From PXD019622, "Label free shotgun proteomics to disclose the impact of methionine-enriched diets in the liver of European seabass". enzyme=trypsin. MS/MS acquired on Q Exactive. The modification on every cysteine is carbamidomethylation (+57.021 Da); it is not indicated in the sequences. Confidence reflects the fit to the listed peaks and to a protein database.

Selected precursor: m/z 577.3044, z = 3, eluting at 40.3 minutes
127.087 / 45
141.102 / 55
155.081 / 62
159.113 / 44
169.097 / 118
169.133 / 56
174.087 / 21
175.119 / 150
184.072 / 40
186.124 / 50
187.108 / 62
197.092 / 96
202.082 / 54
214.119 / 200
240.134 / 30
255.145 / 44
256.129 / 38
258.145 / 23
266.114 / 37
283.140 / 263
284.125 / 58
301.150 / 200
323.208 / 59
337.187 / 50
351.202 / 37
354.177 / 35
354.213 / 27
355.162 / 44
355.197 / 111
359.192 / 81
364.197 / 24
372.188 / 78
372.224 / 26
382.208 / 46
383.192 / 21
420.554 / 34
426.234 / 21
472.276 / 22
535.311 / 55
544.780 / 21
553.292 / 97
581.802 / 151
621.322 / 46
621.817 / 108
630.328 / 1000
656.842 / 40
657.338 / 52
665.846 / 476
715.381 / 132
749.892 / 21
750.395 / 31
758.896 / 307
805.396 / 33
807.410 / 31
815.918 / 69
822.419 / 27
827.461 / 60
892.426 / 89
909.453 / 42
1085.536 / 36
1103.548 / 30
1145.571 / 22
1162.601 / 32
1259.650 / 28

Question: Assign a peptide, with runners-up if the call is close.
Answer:
- VNSVAPGPVSGTEGFRR, very strong, 99%

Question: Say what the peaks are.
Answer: 127.09 -> int. PG-CO, 141.10 -> int. AP-CO, 155.08 -> int. PG, 159.11 -> int. SV-CO, 169.10 -> int. AP, 174.09 -> int. NS-CO, 175.12 -> y1, 184.07 -> int. NS-H2O, 186.12 -> a2, 187.11 -> int. SV, 197.09 -> b2-NH3, 202.08 -> int. NS, 214.12 -> b2, 240.13 -> int. SVA-H2O, 258.15 -> int. SVA, 283.14 -> b3-H2O, 284.13 -> b3-NH3, 301.15 -> b3, 351.20 -> int. PGPV, 355.20 -> int. SVAP, 372.19 -> int. NSVA, 382.21 -> b4-H2O, 383.19 -> b4-NH3, 535.31 -> y4, 544.78 -> y10-NH3(2+), 553.29 -> y10(2+), 581.80 -> y11(2+), 621.32 -> y12-H2O(2+), 621.82 -> y12-NH3(2+), 630.33 -> y12(2+), 656.84 -> y13-H2O(2+), 657.34 -> y13-NH3(2+), 665.85 -> y13(2+), 715.38 -> y14(2+), 749.89 -> y15-H2O(2+), 750.40 -> y15-H2O(2+) M+1, 758.90 -> y15(2+), 805.40 -> y7-NH3, 807.41 -> y16-NH3(2+), 815.92 -> y16(2+), 822.42 -> y7, 892.43 -> y8-NH3, 909.45 -> y8, 1145.57 -> y11-NH3, 1162.60 -> y11, 1259.65 -> y12

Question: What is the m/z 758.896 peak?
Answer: m/z 758.896 is y15(2+): the last 15 residues (SVAPGPVSGTEGFRR), charge 2+.